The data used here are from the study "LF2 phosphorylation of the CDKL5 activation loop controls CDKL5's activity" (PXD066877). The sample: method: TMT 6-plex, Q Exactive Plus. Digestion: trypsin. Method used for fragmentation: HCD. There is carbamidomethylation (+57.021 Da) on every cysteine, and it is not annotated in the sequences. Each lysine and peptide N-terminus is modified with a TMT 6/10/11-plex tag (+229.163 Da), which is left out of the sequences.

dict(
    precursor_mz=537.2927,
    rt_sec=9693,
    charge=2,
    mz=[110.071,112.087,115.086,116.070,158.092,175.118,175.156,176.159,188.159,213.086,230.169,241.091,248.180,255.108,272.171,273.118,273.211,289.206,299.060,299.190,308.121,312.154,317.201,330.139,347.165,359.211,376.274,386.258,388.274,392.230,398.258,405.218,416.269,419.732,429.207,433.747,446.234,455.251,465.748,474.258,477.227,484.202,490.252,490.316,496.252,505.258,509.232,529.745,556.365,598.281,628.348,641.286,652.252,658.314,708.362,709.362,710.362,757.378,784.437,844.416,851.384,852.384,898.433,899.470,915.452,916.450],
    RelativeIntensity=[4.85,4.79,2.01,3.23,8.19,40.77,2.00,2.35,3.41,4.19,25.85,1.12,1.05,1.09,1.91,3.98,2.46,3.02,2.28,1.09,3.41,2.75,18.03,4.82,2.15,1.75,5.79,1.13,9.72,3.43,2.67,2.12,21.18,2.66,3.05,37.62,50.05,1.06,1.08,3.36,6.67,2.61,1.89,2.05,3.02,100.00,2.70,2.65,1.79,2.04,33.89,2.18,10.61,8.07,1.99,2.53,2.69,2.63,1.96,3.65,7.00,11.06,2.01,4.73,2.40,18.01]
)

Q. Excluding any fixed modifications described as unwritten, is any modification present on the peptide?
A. No, there is none to report.

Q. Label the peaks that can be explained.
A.
y(1)+	175.118
y(3)+	347.165
y(4)+	446.234
y(6)+	658.314
y(7)+	757.378
b(1)+	317.201
b(2)+	416.269
b(4)+	628.348
b(6)+	784.437
b(7)+	899.470
y(1)-NH3+	158.092
y(2)-NH3+	273.118
y(3)-NH3+	330.139
y(4)-NH3+	429.207
y(6)-NH3+	641.286
b(2)-H2O+	398.258
a(1)+	289.206
a(2)+	388.274
int PD	213.086
int VPD	312.154
int PDVGD	484.202
imm. R-NH3	112.087
intact tag	230.169

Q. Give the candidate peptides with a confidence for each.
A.
1. SVPDVGDR - 99%

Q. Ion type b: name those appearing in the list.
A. b1, b2, b4, b6 and b7.